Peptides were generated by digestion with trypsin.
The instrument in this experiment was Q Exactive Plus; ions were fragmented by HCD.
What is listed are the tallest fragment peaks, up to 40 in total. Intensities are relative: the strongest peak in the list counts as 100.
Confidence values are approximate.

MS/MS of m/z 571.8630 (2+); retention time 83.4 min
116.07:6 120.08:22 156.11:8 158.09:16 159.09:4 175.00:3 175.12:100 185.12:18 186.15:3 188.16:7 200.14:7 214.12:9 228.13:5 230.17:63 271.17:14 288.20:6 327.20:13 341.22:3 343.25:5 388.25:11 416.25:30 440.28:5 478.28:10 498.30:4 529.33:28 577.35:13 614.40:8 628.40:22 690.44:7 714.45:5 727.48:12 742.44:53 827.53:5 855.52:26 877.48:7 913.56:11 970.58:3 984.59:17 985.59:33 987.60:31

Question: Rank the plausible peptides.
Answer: (tmt)-WIVNLIR [99%]

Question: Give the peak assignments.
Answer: 175.12 = y1+, 230.17 = intact tag, 742.44 = b4+, 416.25 = b1+, 529.33 = b2+, 855.52 = b5+, 628.40 = b3+, 158.09 = y1-NH3+, 271.17 = y2-NH3+, 327.20 = internal IVN, 727.48 = y6+, 388.25 = a1+, 214.12 = internal VN, 614.40 = y5+, 200.14 = internal NL-CO, 288.20 = y2+, 228.13 = internal NL, 714.45 = a4+, 440.28 = internal IVNL, 827.53 = a5+, 159.09 = imm W, 498.30 = y4-NH3+, 341.22 = internal NLI

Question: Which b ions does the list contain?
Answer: b1, b2, b3, b4 and b5.